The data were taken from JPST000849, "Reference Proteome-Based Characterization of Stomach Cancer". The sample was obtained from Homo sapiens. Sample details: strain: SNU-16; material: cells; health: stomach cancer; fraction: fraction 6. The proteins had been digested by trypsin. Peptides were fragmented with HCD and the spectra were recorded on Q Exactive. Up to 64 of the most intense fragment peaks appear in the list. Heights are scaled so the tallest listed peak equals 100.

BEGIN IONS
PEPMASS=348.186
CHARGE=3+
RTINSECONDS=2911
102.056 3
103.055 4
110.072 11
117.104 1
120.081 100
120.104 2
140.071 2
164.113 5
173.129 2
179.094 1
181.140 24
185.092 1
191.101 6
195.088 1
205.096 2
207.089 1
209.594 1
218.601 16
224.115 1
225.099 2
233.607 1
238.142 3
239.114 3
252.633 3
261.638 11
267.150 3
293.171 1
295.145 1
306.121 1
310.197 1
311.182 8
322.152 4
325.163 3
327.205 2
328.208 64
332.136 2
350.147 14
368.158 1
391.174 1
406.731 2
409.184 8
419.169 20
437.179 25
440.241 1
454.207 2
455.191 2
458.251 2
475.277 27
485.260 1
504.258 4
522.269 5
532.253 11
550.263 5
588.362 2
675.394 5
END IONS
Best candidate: ETHSLFFR(+6.02)
ID confidence: almost certain
Elemental formula: C42[13C]6H69N13O13
Theoretical neutral mass: 1041.5339 Da
Explained intensity: 72%
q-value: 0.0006
Protein match: Dolichyl-diphosphooligosaccharide--protein glycosyltransferase 48 kDa subunit (DDOST, P39656)
Residues whose order the peaks leave open: E1-T2
Fragment annotation:
| m/z | ion |
|---|---|
| 102.056 | a1 |
| 110.072 | imm. H |
| 120.081 | imm. F |
| 164.113 | y1-NH3 |
| 181.140 | y1 |
| 207.089 | HS-H2O internal |
| 225.099 | HS internal |
| 238.142 | y3^2+ |
| 239.114 | TH internal |
| 267.150 | FF-CO internal |
| 295.145 | FF internal |
| 310.197 | y2-H2O |
| 311.182 | y2-NH3 |
| 328.208 | y2 |
| 350.147 | b3-H2O |
| 368.158 | b3 |
| 406.731 | y6^2+ |
| 437.179 | b4-H2O |
| 455.191 | b4 |
| 458.251 | y3-NH3 |
| 475.277 | y3 |
| 550.263 | b5-H2O |
| 588.362 | y4 |
| 675.394 | y5 |